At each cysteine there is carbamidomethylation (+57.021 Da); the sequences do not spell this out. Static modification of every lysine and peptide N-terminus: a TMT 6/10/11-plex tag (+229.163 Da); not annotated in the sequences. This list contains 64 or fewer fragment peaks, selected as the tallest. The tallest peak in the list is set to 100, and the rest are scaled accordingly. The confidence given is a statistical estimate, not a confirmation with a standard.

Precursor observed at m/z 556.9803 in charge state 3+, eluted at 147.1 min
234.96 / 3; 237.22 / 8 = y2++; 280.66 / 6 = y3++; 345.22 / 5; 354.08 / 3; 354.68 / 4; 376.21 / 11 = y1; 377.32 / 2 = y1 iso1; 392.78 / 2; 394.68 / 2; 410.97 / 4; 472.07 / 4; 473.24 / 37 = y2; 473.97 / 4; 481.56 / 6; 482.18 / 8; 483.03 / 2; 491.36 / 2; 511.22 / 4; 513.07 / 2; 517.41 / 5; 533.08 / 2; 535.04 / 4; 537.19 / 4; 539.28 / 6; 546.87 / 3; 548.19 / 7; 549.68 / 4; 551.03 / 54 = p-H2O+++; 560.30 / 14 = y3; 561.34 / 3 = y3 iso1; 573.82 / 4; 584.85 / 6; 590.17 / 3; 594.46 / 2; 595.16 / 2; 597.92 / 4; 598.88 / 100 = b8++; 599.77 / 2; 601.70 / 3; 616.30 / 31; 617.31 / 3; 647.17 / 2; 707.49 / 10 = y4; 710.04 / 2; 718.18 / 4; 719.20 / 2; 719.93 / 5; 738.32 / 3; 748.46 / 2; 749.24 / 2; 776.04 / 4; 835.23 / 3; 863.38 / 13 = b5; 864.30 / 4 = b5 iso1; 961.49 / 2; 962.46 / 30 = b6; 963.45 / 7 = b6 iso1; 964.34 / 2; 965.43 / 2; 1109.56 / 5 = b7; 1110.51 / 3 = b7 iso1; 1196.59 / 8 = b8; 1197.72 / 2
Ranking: {"LEEFDVFSPK": 0.99}
Intensity explained: 63%
Organism: Homo sapiens
Observed mass: 1667.919 Da
Order not fixed by the main ion series: L1-D5

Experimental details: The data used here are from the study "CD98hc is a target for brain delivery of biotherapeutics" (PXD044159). Sample organism: Homo sapiens. Cleaved with trypsin. Spectra were recorded on Orbitrap Fusion using CID fragmentation. Expect fragment mass errors of up to 0.5 m/z.